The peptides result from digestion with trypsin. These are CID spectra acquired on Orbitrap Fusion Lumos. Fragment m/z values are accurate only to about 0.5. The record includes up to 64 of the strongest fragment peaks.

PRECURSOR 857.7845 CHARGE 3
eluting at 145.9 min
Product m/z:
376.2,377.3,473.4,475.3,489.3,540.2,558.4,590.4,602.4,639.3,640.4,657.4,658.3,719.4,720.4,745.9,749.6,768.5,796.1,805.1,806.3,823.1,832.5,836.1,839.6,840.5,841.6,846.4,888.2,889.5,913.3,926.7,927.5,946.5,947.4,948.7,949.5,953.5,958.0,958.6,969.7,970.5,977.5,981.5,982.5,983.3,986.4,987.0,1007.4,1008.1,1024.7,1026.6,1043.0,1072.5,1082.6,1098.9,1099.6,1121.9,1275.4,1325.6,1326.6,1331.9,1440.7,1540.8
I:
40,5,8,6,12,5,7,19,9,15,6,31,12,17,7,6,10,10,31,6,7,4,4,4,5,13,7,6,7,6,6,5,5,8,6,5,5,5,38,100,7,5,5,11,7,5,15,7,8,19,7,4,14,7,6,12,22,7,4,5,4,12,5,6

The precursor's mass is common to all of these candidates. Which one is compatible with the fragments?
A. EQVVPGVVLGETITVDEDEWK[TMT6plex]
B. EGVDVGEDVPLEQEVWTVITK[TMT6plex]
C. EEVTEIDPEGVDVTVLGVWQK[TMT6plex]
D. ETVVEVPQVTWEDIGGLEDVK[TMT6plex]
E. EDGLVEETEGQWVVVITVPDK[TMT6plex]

D. Matching b and y ions: 3 for A, 5 for B, 4 for C, 17 for D and 2 for E.

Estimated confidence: secure
Ions assigned:
y1 376.2
y2 475.3
y3 590.4
y4 719.4
y5 832.5
y6 889.5
y7 946.5
y12++ 796.1
y15++ 958.0
b5 558.4
b6 657.4
b9 981.5
b10 1082.6
b20++ 1098.9
b6-H2O 639.3
a9 953.5
y1 iso1 377.3
b6-H2O iso1 640.4
b6 iso1 658.3
y4 iso1 720.4
y7 iso1 947.4